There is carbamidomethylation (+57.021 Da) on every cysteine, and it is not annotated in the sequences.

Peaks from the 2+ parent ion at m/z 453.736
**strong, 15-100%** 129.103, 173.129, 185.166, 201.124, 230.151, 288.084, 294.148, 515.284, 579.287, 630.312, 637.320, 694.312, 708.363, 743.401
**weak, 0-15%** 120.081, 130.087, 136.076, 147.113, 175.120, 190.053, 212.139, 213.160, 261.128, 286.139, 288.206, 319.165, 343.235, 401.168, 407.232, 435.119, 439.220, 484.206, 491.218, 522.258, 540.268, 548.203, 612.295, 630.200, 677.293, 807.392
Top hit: VIDGDLM[Oxidation]K [99%]
Modifications: oxidation on M7; Calculated mass: 905.4528 Da; Order not shown by the fragments: none
Marked peaks:
- 147.113: y1
- 294.148: y2
- 407.232: y3
- 522.258: y4
- 579.287: y5
- 694.312: y6
- 807.392: y7
- 213.160: b2
- 129.103: y1-H2O
- 130.087: y1-NH3
- 230.151: y2-CH4SO
- 343.235: y3-CH4SO
- 515.284: y5-CH4SO
- 630.312: y6-CH4SO
- 185.166: a2
- 286.139: IDG internal
- 288.084: DGD internal
- 401.168: IDGD internal

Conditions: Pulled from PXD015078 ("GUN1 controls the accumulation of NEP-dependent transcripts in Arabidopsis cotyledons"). The sample originates from Arabidopsis thaliana. Recorded for this sample: strain: Col-0; genotype: wild type; material: seedlings (cotyledons); treatment: none (no lincomycin); time: 6 days after sowing; extract: soluble protein fraction. The protein sample was treated with trypsin for digestion. Analysis was carried out on Q Exactive.